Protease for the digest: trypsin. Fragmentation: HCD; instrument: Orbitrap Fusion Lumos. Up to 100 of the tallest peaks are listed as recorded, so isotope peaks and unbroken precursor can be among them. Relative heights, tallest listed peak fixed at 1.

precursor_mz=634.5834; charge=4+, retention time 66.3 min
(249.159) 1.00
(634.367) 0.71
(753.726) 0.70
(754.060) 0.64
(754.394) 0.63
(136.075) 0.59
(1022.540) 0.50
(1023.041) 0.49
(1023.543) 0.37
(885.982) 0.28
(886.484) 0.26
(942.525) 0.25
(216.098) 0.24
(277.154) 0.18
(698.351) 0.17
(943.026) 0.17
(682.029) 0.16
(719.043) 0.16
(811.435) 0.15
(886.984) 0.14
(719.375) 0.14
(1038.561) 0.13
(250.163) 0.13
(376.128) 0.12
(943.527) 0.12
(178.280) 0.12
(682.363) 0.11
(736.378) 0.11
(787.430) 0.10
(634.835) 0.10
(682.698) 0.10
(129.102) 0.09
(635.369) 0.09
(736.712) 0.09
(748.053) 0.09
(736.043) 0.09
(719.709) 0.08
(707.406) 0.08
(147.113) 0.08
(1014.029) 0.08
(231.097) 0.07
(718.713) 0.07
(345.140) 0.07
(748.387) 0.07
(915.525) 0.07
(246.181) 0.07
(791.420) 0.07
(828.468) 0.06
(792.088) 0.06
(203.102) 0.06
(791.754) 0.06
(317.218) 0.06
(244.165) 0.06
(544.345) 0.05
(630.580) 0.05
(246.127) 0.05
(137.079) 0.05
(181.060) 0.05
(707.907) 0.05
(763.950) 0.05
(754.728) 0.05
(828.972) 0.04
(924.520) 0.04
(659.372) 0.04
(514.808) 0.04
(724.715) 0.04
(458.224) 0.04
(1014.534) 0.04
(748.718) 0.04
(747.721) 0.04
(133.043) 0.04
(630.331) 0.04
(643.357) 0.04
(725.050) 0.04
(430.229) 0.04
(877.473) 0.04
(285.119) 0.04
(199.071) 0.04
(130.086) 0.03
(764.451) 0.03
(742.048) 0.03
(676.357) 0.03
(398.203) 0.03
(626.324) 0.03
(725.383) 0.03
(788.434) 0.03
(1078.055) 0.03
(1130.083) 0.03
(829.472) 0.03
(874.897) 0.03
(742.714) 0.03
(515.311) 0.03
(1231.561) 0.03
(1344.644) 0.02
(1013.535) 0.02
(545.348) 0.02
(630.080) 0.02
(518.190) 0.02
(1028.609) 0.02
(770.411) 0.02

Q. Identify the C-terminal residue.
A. That is lysine (K).

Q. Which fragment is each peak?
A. y1-H2O at 129.102; y1-NH3 at 130.086; immonium C(cam) at 133.043; immonium Y at 136.075; immonium Y M+1 at 137.079; y1 at 147.113; int(SQ) at 216.098; y2 at 246.181; a2 at 249.159; a2 M+1 at 250.163; b2 at 277.154; y3 at 317.218; int(SQC(cam)) at 376.128; y9 2+ at 514.808; y9 2+ M+1 at 515.311; int(C(cam)IDE) at 518.190; y5 at 544.345; y5 M+1 at 545.348; b15 3+ at 626.324; precursor-H2O 4+ at 630.080; precursor-NH3 4+ at 630.331; precursor-NH3 4+ M+1 at 630.580; y11 2+ at 643.357; y6 at 659.372; y17 3+ at 682.029; y17 3+ M+1 at 682.363; y17 3+ M+2 at 682.698; y12 2+ at 707.406; y12 2+ M+1 at 707.907; y18 3+ at 724.715; y18 3+ M+1 at 725.050; y18 3+ M+2 at 725.383; y19 3+ at 753.726; y19 3+ M+1 at 754.060; y19 3+ M+2 at 754.394; y19 3+ M+3 at 754.728; y13 2+ at 763.950; y13 2+ M+1 at 764.451; y7 at 787.430; y7 M+1 at 788.434; y20 3+ at 791.420; y20 3+ M+1 at 791.754; y20 3+ M+2 at 792.088; y14 2+ at 828.468; y14 2+ M+1 at 828.972; y14 2+ M+2 at 829.472; y15-NH3 2+ at 877.473; y15 2+ at 885.982; y15 2+ M+1 at 886.484; y15 2+ M+2 at 886.984; y8 at 915.525; y16 2+ at 942.525; y16 2+ M+1 at 943.026; y16 2+ M+2 at 943.527; y17-H2O 2+ at 1013.535; y17-NH3 2+ at 1014.029; y17-NH3 2+ M+1 at 1014.534; y17 2+ at 1022.540; y17 2+ M+1 at 1023.041; y17 2+ M+2 at 1023.543; y9 at 1028.609; y18-NH3 2+ at 1078.055; y19 2+ at 1130.083

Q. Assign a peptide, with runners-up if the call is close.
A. YISQC(cam)IDEIKQELKQDNIAVK
Confidence: 99%